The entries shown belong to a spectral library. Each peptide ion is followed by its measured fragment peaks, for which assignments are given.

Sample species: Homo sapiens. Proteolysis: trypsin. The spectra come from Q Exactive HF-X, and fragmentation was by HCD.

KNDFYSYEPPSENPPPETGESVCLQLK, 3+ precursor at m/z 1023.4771
222.223	6	?
226.115	6	b2-NH3
227.101	6	internal EP
258.961	5	?
260.195	12	y2
352.588	5	?
358.171	6	b3
361.134	5	?
393.175	6	?
411.183	10	internal EPPS
428.171	4	?
497.230	6	?
508.214	5	?
525.229	42	internal PPSEN
573.283	5	?
604.347	6	y5
622.286	5	?
628.397	5	?
652.324	10	y12 2+
668.301	9	b5
700.855	47	y13 2+
740.374	5	y14-H2O 2+
749.382	100	y14 2+
776.388	4	?
777.821	4	b13-NH3 2+
790.444	6	y7
876.478	12	?
918.392	12	b7
975.553	6	?
976.505	12	y9
980.505	12	?
996.526	12	?
997.432	6	?
1002.976	7	y19-NH3 2+
1006.533	21	?
1011.500	33	y19 2+
1013.475	4	?
1019.445	6	a8
1029.429	9	b8-H2O
1030.419	9	b8-NH3
1031.441	5	?
1036.519	5	?
1047.439	57	b8
1077.543	11	y10
1144.487	8	b9
1145.472	5	?
1160.626	6	?
1171.498	5	?
1301.576	5	?
1303.647	27	y12
1305.628	6	?
1400.698	46	y13
1403.694	7	?
1457.595	7	b12
1458.607	7	b12 isotope
1474.705	8	?
1475.683	8	?
1497.752	22	y14
1554.617	8	b13-NH3
1555.648	5	?
1571.655	29	b13
1868.828	11	?
1875.465	5	?
2035.104	5	?
Certainty: secure, 99%

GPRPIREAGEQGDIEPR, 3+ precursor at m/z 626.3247
136.075	2	?
147.113	2	?
155.081	2	b2
156.614	3	?
156.630	3	?
158.092	2	y1-NH3
161.092	3	?
171.076	2	?
175.119	12	y1
189.087	3	?
234.144	3	?
251.149	2	?
255.144	10	y2-NH3
272.084	2	?
272.171	100	y2
272.277	2	?
294.154	3	b3-NH3
300.120	3	?
300.621	3	?
311.181	4	b3
339.213	2	b6 2+
401.211	3	y3
507.481	2	?
514.298	19	y4
523.768	2	b10-NH3 2+
532.285	6	b10 2+
558.582	2	?
596.313	2	b11 2+
605.295	5	?
607.306	3	?
612.318	2	?
615.312	2	?
617.807	2	?
620.317	2	precursor-H2O 3+
620.651	8	precursor-NH3 3+
621.310	8	?
630.322	2	?
633.832	3	?
673.339	2	?
673.829	3	b13-NH3 2+
682.337	46	b13 2+
686.342	6	y6
711.847	3	?
732.315	10	?
738.881	5	b14 2+
775.883	2	?
781.843	11	?
783.895	11	y14 2+
789.405	16	?
794.888	2	b15-NH3 2+
797.381	2	y7-NH3
802.933	2	?
803.399	77	b15 2+
814.403	5	y7
846.365	10	?
846.877	5	?
852.426	2	?
860.930	3	?
889.881	3	?
917.495	2	b9-NH3
1000.474	2	y9
1018.512	2	?
1046.535	3	b10-NH3
1802.660	4	?
Certainty: secure, 99%